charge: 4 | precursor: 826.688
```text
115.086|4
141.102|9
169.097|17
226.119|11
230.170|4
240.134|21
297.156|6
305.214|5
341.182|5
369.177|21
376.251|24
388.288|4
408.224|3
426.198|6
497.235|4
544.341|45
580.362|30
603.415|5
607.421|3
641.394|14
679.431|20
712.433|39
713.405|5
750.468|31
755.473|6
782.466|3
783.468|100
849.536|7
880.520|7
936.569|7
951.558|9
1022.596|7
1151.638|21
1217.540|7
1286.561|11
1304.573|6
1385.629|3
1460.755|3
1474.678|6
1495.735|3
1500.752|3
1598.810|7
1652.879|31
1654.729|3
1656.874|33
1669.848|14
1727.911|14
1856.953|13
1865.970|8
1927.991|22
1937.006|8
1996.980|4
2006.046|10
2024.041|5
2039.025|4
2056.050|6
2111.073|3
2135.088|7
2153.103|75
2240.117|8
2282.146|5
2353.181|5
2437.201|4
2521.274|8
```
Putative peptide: [TMTpro]-APAPAAPAAEPQAEAPVASSEQSVAVK[TMTpro]E + a sodium ion in place of a proton (+21.982 Da) (site open)
Certainty: good
From protein: Brain acid soluble protein 1 (Basp1, Q05175)
Species: Rattus norvegicus
Fragment annotation: 580.362 y2, 679.431 y3, 750.468 y4, 849.536 y5, 936.569 y6, 1856.953 y15, 1927.991 y16, 2056.050 y17, 2153.103 y18, 2282.146 y19, 2353.181 y20, 2521.274 y22, 376.251 b1, 544.341 b3, 641.394 b4, 712.433 b5, 783.468 b6, 880.520 b7, 951.558 b8, 1022.596 b9, 1151.638 b10, 1598.810 b14, 1669.848 b15, 1865.970 b17, 1937.006 b18, 2024.041 b19, 2111.073 b20, 2240.117 b21, 2039.025 y17-NH3, 2135.088 y18-H2O, 2437.201 b23-H2O, 755.473 a6, 141.102 PA-CO internal, 169.097 PA internal, 226.119 PQ internal, 240.134 APA internal, 297.156 PQA internal, 369.177 PAAE internal, 408.224 PAPAA internal, 426.198 AEPQ internal, 603.415 AVK[TMTpro] internal, 305.214 tag ion

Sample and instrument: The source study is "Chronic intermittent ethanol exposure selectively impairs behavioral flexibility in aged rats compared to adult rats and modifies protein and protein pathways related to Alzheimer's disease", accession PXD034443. Material from Rattus norvegicus was analysed. Enzymatic digestion was performed using trypsin. MS/MS acquired on Q Exactive HF.